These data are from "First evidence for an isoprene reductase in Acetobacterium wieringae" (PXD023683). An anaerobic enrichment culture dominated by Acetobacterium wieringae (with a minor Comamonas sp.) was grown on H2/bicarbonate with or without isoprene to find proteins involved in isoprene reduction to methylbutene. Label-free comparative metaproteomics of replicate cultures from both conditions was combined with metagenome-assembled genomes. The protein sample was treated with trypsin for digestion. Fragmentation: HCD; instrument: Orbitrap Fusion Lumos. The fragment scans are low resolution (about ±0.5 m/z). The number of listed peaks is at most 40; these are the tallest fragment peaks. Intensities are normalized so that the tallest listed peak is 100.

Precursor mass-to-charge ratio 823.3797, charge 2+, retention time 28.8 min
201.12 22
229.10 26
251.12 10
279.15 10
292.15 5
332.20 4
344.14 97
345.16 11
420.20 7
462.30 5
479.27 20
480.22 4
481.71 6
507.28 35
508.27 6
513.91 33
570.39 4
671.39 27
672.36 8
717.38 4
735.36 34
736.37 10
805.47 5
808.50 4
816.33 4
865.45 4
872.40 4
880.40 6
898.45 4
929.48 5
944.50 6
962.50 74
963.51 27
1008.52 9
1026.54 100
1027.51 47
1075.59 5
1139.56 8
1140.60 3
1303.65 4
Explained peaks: 1026.54 y10, 344.14 b3, 1027.51 y10 M+1, 507.28 b4, 735.36 y7, 513.91 y10(2+), 229.10 b2, 201.12 a2, 479.27 a4, 736.37 y7 M+1, 1008.52 b9, 1139.56 y11, 420.20 y4, 508.27 b4 M+1, 929.48 y9, 872.40 y8, 570.39 y11(2+), 1140.60 y11 M+1
Possible identities:
- DIDYIPGHPM[+15.9949]AGSEK (confidence 99%)
Theoretical neutral mass: 1644.7454 Da
Precursor error: -0.3 ppm
Matched intensity: 67%
Bond coverage: 9 of 14
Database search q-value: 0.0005
Order taken from the database: D1-I2, M10-A11, G12-K15